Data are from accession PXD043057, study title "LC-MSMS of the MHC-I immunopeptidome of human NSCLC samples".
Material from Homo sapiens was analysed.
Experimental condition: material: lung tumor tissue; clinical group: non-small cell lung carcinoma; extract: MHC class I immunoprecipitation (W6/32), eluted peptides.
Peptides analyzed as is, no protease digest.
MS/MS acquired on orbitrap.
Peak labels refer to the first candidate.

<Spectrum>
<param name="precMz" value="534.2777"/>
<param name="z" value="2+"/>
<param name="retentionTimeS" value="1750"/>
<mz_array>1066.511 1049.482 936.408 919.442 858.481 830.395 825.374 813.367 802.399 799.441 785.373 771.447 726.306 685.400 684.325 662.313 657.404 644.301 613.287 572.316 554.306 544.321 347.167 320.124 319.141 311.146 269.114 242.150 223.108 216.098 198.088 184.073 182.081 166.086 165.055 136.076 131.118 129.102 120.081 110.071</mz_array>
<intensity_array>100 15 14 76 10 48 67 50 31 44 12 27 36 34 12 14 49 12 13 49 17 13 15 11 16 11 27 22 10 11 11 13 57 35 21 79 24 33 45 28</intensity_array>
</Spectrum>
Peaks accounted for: [(182.081, "y(1) +Y"), (269.114, "y(2) +S"), (684.325, "y(6)"), (572.316, "b(5)"), (685.400, "b(6) +L"), (799.441, "b(7) +N"), (554.306, "b(5)-H2O"), (544.321, "a(5)"), (657.404, "a(6)"), (771.447, "a(7)"), (136.076, "immonium Y")]
Potential peptides:
1. RQVSTLNSY, confident, 99%
Modifications: none
Calculated monoisotopic mass: 1066.5407 Da
Error: +0.1 ppm
Explained intensity: 34%
Backbone bonds with an ion: 5 of 8
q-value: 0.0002
From protein: Zinc finger protein 267 (ZNF267, Q14586)
Order not fixed by the main ion series: R1-V3, S4-T5